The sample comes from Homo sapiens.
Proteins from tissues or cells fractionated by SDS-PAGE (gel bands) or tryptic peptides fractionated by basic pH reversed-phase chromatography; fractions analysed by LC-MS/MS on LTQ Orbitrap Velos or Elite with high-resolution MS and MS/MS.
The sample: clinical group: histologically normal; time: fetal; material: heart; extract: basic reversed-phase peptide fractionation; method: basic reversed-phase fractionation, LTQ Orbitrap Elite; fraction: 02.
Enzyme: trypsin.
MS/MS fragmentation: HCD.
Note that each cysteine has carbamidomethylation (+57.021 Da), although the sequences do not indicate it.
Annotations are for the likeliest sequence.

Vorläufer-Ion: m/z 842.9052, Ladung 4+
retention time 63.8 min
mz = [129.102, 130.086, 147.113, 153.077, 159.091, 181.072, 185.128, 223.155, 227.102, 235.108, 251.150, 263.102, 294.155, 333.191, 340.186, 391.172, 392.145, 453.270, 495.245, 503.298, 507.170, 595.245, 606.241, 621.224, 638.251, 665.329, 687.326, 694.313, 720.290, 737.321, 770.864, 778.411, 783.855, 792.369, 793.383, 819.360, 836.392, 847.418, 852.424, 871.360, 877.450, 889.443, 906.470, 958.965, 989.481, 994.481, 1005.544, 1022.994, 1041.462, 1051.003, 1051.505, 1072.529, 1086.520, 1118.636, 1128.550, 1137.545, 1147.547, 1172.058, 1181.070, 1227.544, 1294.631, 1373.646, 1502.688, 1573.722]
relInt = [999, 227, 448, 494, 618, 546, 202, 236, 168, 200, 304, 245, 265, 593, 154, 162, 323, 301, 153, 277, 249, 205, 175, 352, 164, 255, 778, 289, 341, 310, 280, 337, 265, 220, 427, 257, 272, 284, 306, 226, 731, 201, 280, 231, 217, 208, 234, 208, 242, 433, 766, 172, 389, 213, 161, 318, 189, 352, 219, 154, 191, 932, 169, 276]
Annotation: 147.113 = y1 +K; 333.191 = y2 +W; 503.298 = y4 +GI; 852.424 = y7 +SFD; 989.481 = y8 +H; 495.245 = y8++; 1147.547 = y10 +GT; 1373.646 = y12 +PE; 687.326 = y12++; 1502.688 = y13 +E; 1573.722 = y14 +A; 181.072 = b1 +(+43.01)-H; 294.155 = b2 +L; 638.251 = b5 +NDD; 737.321 = b6 +V; 836.392 = b7 +V; 792.369 = b13++; 129.102 = y1-H2O; 130.086 = y1-NH3; 1072.529 = y9-H2O; 391.172 = b3-NH3; 621.224 = b5-NH3; 720.290 = b6-NH3; 819.360 = b7-NH3; 783.855 = b13-NH3++; 889.443 = b15-H2O++; 153.077 = a1; 185.128 = int IA; 227.102 = int EP; 235.108 = int SF; 263.102 = int DF; 392.145 = int DFE; 507.170 = int DFED; 159.091 = imm(W)
Proposed peptide: (+43.01)-HLNDDVVKIDFEDVIAEPEGTHSFDGIWK 99%
PTMs: carbamylation on the N-terminus | Elemental formula: C151H222N38O50 | Monoisotopic mass: 3367.5997 Da | Precursor error: -2.4 ppm | Bond coverage: 15 of 28 | Taxon: Homo sapiens | Measured neutral mass: 3367.592 Da | Order not shown by the fragments: N3-D5, K8-D13, V14-I15, P18-E19, G20-T21, S23-D25, G26-I27